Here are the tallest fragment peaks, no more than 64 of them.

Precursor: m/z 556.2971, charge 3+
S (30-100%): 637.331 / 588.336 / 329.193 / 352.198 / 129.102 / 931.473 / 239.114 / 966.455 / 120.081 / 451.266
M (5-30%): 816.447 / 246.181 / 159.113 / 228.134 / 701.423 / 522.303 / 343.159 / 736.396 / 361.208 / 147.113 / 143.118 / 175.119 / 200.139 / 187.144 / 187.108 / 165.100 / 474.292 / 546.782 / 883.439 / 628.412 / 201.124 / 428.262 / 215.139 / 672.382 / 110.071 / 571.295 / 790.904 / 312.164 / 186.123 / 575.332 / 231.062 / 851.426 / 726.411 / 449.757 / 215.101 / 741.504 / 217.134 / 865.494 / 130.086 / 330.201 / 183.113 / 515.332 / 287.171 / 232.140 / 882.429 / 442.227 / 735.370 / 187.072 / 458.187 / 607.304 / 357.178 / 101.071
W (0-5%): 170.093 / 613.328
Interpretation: THLVADVDDINIDVK (99%)
Modifications: none | Elemental formula: C72H119N19O26 | Theoretical neutral mass: 1665.8574 Da | Mass error: +7.3 ppm | Intensity explained: 62% | Protein match: Phosphoribosylaminoimidazole-succinocarboxamide synthase (purC, B2UP00) | Protein positions: 65-79 | Species: Akkermansia muciniphila | Measured neutral mass: 1665.869 Da
Fragment assignments: 110.071 [imm H]; 129.102 [y1-18]; 130.086 [y1-17]; 147.113 [y1]; 187.072 [internal AD]; 200.139 [internal IN-28]; 215.101 [internal DV]; 217.134 [b4-18^2]; 228.134 [internal IN]; 231.062 [internal DD]; 239.114 [b2]; 246.181 [y2]; 343.159 [internal DIN]; 352.198 [b3]; 361.208 [y3]; 442.227 [internal NIDV]; 451.266 [b4]; 458.187 [internal DDIN]; 474.292 [y4]; 522.303 [b5]; 588.336 [y5]; 637.331 [b6]; 701.423 [y6]; 736.396 [b7]; 816.447 [y7]; 851.426 [b8]; 931.473 [y8]; 966.455 [b9]
Likely co-fragmented peptide: SVTGKPIKFSGEGEKLDQFGPFVPGR/5 at m/z 556.30, with 175.119 [y1]; 187.108 [b2]; 232.140 [y2]; 329.193 [y3]; 428.262 [y4]; 575.332 [y5]; 672.382 [y6]

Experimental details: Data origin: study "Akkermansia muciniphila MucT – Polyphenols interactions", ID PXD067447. Sample source (organism): Akkermansia muciniphila ATCC BAA-835. Experimental condition: strain: MucT (ATCC BAA-835); material: cells; medium: basal medium; treatment: vehicle control; time: 21 h. The proteins underwent trypsin digestion. For these measurements the instrument was Orbitrap Exploris 480 and fragmentation was done by HCD.